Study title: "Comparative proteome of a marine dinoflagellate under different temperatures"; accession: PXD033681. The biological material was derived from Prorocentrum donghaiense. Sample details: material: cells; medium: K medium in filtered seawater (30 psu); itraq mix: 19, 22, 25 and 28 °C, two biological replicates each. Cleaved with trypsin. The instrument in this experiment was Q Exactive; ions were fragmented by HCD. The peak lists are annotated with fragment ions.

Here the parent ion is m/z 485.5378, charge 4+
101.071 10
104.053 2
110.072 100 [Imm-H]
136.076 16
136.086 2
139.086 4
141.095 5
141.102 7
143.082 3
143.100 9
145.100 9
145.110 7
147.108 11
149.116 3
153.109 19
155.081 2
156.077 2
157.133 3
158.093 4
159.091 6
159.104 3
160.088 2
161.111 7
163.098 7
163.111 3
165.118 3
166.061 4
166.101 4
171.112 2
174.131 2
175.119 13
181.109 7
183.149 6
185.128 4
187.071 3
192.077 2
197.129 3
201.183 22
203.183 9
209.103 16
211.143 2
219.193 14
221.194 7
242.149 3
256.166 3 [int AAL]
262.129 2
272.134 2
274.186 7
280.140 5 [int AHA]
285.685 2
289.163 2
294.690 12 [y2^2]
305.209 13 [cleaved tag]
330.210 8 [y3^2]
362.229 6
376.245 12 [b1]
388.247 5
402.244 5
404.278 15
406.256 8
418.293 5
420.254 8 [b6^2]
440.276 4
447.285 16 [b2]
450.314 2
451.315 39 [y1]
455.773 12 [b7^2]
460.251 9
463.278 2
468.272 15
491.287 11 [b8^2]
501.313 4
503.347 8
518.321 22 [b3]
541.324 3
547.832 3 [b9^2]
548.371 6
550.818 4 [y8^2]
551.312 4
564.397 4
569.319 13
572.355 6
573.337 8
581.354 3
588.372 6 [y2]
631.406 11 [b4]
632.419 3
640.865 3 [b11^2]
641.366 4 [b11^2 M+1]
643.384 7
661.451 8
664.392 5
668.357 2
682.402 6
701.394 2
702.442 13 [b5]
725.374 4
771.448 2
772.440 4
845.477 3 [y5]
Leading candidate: [+304.2054]-AAALAHAALADAHK[+304.2054]
Confidence: 99%
Chemical formula: C72[13C]14H143N25[15N]2O23; Monoisotopic mass: 1938.1261 Da; Explained intensity: 40%; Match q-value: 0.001; Protein match: Uncharacterized protein (PCOR1329_LOCUS63882, A0ABN9W7Z2); Precursor neutral mass: 1938.122 Da; Residues whose order the peaks leave open: A10-D11